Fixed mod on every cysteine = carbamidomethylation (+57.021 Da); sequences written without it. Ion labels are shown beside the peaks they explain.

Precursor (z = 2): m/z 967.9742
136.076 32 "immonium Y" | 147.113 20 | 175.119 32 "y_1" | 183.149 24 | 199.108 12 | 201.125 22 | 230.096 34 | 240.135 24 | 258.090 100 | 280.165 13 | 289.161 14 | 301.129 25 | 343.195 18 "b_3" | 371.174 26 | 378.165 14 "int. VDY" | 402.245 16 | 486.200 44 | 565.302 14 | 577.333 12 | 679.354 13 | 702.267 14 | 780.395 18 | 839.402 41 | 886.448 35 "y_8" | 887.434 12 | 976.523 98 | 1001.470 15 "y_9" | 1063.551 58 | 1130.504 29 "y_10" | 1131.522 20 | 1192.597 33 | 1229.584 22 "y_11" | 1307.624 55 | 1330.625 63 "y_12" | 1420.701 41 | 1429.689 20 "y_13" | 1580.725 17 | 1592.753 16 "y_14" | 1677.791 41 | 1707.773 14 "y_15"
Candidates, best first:
1) KVDYVTVEDYGSSIFGR, 90%
Modified residues: none | Monoisotopic mass: 1933.9422 Da | Share of listed intensity explained: 26% | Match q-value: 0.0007 | Protein match: Probable arginine--tRNA ligase, cytoplasmic (rars-1, Q19825) | Protein positions: 116-132 | Species: Caenorhabditis elegans | Measured neutral mass: 1933.934 Da

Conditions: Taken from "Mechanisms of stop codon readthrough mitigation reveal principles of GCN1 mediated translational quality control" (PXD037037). Organisms in this study: Caenorhabditis elegans and Homo sapiens. Proteins were digested with trypsin. Instrument used: Q Exactive HF. Fragmentation used: HCD.